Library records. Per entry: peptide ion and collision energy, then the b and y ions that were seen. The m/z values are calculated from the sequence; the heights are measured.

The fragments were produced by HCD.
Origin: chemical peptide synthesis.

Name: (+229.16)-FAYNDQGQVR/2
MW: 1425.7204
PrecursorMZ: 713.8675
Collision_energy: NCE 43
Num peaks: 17
175.1190 380 y1
274.1874 60 y2
377.2386 380 b1
402.2459 20 y3
448.2757 380 b2
459.2674 80 y4
587.3260 999 y5
611.3391 200 b3
702.3529 110 y6
725.3820 150 b4
816.3959 40 y7
840.4089 190 b5
968.4675 30 b6
979.4592 20 y8
1025.4890 20 b7
1050.4963 40 y9
1153.5476 10 b8

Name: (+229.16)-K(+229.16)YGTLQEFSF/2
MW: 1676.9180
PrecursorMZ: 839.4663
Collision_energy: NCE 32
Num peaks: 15
166.0863 30 y1
253.1183 60 y2
511.3260 110 b5++
575.3552 380 b6++
587.4281 60 b1
639.8765 999 b7++
713.4108 460 b8++
750.4915 30 b2
756.9268 250 b9++
807.5129 20 b3
908.5605 70 b4
1021.6447 80 b5
1149.7032 90 b6
1278.7458 100 b7
1425.8142 20 b8

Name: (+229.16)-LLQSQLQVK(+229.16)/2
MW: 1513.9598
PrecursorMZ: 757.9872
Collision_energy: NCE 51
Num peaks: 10
343.2543 999 b1
376.2757 240 y1
456.3383 420 b2
475.3441 90 y2
584.3969 280 b3
603.4027 30 y3
671.4290 120 b4
716.4868 10 y4
799.4875 70 b5
912.5716 10 b6

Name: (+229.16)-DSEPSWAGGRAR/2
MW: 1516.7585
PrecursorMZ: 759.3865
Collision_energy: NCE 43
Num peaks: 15
175.1190 579 y1
246.1561 200 y2
345.1971 999 b1
432.2292 500 b2
479.2543 50 y9++
516.3001 20 y5
561.2718 649 b3
587.3372 40 y6
658.3245 140 b4
745.3566 260 b5
773.4165 20 y7
931.4359 50 b6
957.5013 60 y9
1002.4730 20 b7
1173.5759 30 y11

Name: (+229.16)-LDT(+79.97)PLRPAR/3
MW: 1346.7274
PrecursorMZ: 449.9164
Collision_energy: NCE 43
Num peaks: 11
172.1080 60 y3++
175.1190 839 y1
246.1561 90 y2
250.1586 80 y4++
306.7007 90 y5++
343.2088 999 y3
343.2543 500 b1
355.2270 849 y6++
458.2812 969 b2
499.3099 20 y4
612.3940 20 y5

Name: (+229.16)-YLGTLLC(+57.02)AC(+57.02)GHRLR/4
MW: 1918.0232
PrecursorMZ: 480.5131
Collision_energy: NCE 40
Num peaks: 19
175.1190 739 y1
288.2030 180 y2
291.1852 50 y4++
319.6959 70 y5++
393.2336 809 b1
399.7112 130 y6++
435.2298 330 y7++
444.3041 60 y3
506.3176 440 b2
515.2451 999 y8++
563.3391 849 b3
571.7871 609 y9++
581.3630 30 y4
628.3292 130 y10++
638.3845 70 y5
664.3867 849 b4
777.4708 210 b5
798.4152 30 y6
869.4523 40 y7